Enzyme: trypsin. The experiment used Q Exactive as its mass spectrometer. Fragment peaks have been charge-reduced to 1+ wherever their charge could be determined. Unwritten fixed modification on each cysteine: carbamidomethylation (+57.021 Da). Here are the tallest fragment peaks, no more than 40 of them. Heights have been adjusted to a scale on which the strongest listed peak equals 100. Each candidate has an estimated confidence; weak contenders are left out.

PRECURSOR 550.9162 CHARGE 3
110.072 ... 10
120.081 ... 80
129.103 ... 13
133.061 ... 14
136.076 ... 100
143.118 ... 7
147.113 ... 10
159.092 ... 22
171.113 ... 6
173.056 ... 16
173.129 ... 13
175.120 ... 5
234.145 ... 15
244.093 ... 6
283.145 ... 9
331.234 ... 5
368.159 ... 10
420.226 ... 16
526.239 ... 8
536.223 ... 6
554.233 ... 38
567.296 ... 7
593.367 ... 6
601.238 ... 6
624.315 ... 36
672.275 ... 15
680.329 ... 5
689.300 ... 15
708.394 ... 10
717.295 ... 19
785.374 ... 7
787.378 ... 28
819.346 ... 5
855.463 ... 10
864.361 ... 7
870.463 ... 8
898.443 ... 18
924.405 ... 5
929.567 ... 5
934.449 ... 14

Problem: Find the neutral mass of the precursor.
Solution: By the relation M = (m/z − 1.00728) × 3, M is 1649.727 Da.

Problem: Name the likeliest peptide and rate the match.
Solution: SGHSNAYFYGFWSK
Certainty: very high, 99%

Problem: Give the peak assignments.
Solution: {"H immonium": 110.072, "F immonium": 120.081, "y1-H2O": 129.103, "Y immonium": 136.076, "y1": 147.113, "W immonium": 159.092, "y2": 234.145, "int FYG": 368.159, "y3": 420.226, "a6": 526.239, "b6-H2O": 536.223, "b6": 554.233, "y4": 567.296, "y5": 624.315, "a7": 689.300, "b7": 717.295, "y6": 787.378, "b8": 864.361, "y7": 934.449}

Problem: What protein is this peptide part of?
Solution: CAAX prenyl protease (Tb09.211.0680, Q38E89), residues 248 to 261.